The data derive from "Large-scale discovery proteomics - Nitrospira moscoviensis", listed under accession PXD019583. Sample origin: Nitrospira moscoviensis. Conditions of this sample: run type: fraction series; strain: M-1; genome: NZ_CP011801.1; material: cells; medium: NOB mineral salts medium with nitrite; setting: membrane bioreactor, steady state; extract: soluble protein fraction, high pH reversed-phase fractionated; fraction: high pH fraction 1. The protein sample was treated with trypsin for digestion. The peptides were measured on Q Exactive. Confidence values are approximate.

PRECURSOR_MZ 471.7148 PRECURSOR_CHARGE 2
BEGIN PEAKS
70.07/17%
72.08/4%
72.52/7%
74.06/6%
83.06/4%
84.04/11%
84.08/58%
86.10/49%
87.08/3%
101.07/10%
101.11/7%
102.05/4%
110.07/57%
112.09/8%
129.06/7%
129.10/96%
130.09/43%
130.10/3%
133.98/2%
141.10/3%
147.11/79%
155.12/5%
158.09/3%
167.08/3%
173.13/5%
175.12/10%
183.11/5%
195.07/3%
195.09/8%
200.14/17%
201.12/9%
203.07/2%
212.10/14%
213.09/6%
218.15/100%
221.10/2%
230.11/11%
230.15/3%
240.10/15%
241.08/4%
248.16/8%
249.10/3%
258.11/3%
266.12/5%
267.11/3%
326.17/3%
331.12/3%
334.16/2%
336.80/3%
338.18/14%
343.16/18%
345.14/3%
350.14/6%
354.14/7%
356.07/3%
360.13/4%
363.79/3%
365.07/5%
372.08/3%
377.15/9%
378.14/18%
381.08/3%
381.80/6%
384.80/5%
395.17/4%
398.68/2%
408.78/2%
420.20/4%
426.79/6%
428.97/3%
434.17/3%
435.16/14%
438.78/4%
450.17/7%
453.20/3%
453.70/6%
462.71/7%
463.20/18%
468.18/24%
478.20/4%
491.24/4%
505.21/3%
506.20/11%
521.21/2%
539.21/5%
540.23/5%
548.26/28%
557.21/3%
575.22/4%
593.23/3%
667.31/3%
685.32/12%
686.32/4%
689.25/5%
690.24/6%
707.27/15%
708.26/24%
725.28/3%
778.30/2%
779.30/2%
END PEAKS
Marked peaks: 147.11 y1+ +K; 218.15 y2+ +A; 420.20 y4+ +SD; 491.24 y5+ +A; 548.26 y6+ +G; 685.32 y7+ +H; 343.16 y7++; 258.11 b2+ +QE; 395.17 b3+ +H; 725.28 b7+; 129.10 y1-H2O+; 130.09 y1-NH3+; 200.14 y2-H2O+; 201.12 y2-NH3+; 266.12 y6-NH3++; 667.31 y7-H2O+; 334.16 y7-H2O++; 398.68 y8-H2O++; 240.10 b2-H2O+; 241.08 b2-NH3+; 377.15 b3-H2O+; 378.14 b3-NH3+; 434.17 b4-H2O+; 435.16 b4-NH3+; 505.21 b5-H2O+; 506.20 b5-NH3+; 593.23 b6-NH3+; 707.27 b7-H2O+; 708.26 b7-NH3+; 354.14 b7-H2O++; 778.30 b8-H2O+; 779.30 b8-NH3+; 101.07 a1+; 230.11 a2+; 462.71 precursor-H2O++; 463.20 precursor-NH3++; 129.06 int GA; 203.07 int SD; 249.10 int EH-H2O; 267.11 int EH; 331.12 int GASD; 345.14 int ASDA; 84.04 imm E-H2O; 84.08 imm K-NH3; 101.11 imm K; 102.05 imm E; 110.07 imm H
Potential peptides:
- QEHGASDAK, almost certain, 99%
Modified residues: none | Elemental formula: C37H59N13O16 | Calculated mass: 941.4203 Da | Precursor error: -5.5 ppm | Observed mass: 941.415 Da | Peptide ends: one end was not made by the enzyme